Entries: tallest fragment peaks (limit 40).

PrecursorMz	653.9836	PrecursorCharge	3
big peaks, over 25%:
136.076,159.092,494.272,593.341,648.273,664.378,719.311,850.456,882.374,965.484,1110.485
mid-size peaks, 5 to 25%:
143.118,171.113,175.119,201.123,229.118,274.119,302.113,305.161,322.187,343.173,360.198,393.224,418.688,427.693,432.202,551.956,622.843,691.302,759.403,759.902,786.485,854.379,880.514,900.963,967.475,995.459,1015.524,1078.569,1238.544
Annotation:
ion	m/z
immonium W	159.092
y5	593.341
y6	664.378
b9	1110.485
b7	882.374
y4	494.272
immonium Y	136.076
y8	965.484
b6	719.311
y7	850.456
b5	648.273
y1	175.119
y3	393.224
int AV-28	143.118
b8	995.459
a7	854.379
y9	1078.569
int DW-28	274.119
int LD	229.118
int AV	171.113
y2	322.187
b3	343.173
int DW	302.113
int VT	201.123
y2-17	305.161
Match: RADW(+3.99)DAYLDWAVTAFR (confidence 0.85); alternatively something unlisted (confidence 0.15)
Precursor mass error: +0.7 ppm
Matched intensity: 85%
Cleavages seen: 12 of 15
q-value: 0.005
Protein: 5-methyltetrahydropteroyltriglutamate--homocysteine methyltransferase (metE, Q0K0V6)
Location: 612-627
Measured neutral mass: 1958.929 Da
Stretches of unproven order: R1-D3, W4-D5

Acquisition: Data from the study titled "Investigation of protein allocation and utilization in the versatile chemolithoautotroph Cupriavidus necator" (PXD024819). The origin of the sample is Cupriavidus necator H16. Sample details: strain: H16 (DSM 428); genome: GCA_000009285.2; material: whole cells; setting: chemostat steady state; medium: minimal medium, ammonium limitation (fructose carbon source); dilution rate: 0.20 per hour. The peptides result from digestion with trypsin. Fragmentation: HCD; instrument: Q Exactive HF.